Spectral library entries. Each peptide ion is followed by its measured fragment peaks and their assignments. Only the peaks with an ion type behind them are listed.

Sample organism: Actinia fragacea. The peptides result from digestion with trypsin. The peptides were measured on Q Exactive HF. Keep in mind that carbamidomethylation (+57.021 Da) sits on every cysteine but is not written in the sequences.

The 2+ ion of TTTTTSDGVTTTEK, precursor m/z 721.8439
129.102 15 y1-H2O
130.086 25 y1-NH3
147.112 17 y1
157.096 25 GV internal
175.107 50 a2
185.091 100 b2-H2O
203.102 78 b2
286.138 67 b3-H2O
377.202 19 y3
387.186 20 b4-H2O
478.247 34 y4
579.293 54 y5
735.382 34 y7
850.411 39 y8
937.440 66 y9
1038.493 94 y10
1139.536 57 y11
1240.583 73 y12
How sure: 99%

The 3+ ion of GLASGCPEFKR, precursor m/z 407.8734
120.080 44 Imm-F
133.042 34 Imm-C(cam)
143.117 100 a2
171.112 37 b2
175.118 18 y1
305.089 11 SGC internal
338.691 18 y5²⁺
418.705 8 y6²⁺
450.279 12 y3
490.731 18 y8²⁺
526.253 12 y9²⁺
579.321 6 y4
676.373 93 y5
836.404 8 y6
893.428 12 y7
How sure: 99%

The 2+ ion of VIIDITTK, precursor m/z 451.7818
129.102 14 y1-H2O
130.086 7 y1-NH3
147.112 16 y1
185.164 100 a2
201.122 10 ID-CO internal
213.159 24 b2
229.117 9 ID internal
248.159 18 y2
342.201 10 IID internal
349.206 24 y3
443.247 6 IDIT internal
462.290 19 y4
577.318 25 y5
690.400 75 y6
803.485 13 y7
How sure: 99%

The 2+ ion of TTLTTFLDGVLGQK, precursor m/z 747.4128
101.071 18 Imm-Q
120.080 31 Imm-F
129.102 30 y1-H2O
130.086 39 y1-NH3
147.112 37 y1
157.096 16 GV internal
175.107 47 a2
185.091 75 b2-H2O
187.143 25 TL-CO internal
201.122 15 LD-CO internal
203.102 68 b2
215.138 32 TL internal
229.117 15 LD internal
286.137 12 LDG internal
298.175 88 b3-H2O
316.185 14 b3
332.190 55 y3
399.221 20 b4-H2O
417.232 17 b4
445.275 67 y4
601.361 62 y6
716.391 63 y7
829.474 100 y8
976.539 86 y9
1077.586 99 y10
1178.633 91 y11
1291.718 25 y12
How sure: 98%

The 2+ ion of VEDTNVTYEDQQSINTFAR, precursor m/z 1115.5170
175.119 18 y1
201.123 11 a2
214.118 6 NV internal
216.098 14 TN internal
217.081 8 DT internal
229.118 15 b2
246.156 15 y2
297.155 6 TNV-H2O internal
313.113 5 DTN-H2O internal
315.165 11 TNV internal
331.124 11 DTN internal
344.144 17 b3
393.224 13 y3
427.181 4 b4-H2O
430.192 13 DTNV internal
445.191 12 b4
460.166 7 EDTN internal
494.271 14 y4
531.239 9 a5
541.225 16 b5-H2O
542.208 13 b5-NH3
559.235 31 b5
608.313 34 y5
640.292 4 b6-H2O
641.276 9 b6-NH3
658.304 26 b6
721.396 12 y6
741.335 4 b7-H2O
742.324 4 b7-NH3
759.348 4 b7
808.430 36 y7
904.399 6 b8-H2O
936.488 20 y8
1047.519 9 y9-NH3
1064.544 29 y9
1162.552 4 y10-NH3
1179.574 37 y10
1290.597 6 y11-H2O
1291.591 7 y11-NH3
1308.617 47 y11
1454.662 5 y12-NH3
1471.679 50 y12
1554.701 7 y13-H2O
1555.703 8 y13-NH3
1572.726 100 y13
1671.792 18 y14
1785.821 7 y15
How sure: 99%

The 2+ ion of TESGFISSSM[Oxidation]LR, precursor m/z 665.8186
120.080 62 Imm-F
175.118 29 y1
203.102 75 a2
231.097 54 b2
292.128 28 SGF internal
318.128 13 b3
504.208 16 b5-H2O
609.297 17 y5
632.331 45 y6-CH4SO
696.331 100 y6
745.413 37 y7-CH4SO
809.414 71 y7
949.505 20 y9-CH4SO
956.482 16 y8
1013.502 25 y9
1036.536 52 y10-CH4SO
1100.532 42 y10
How sure: 99%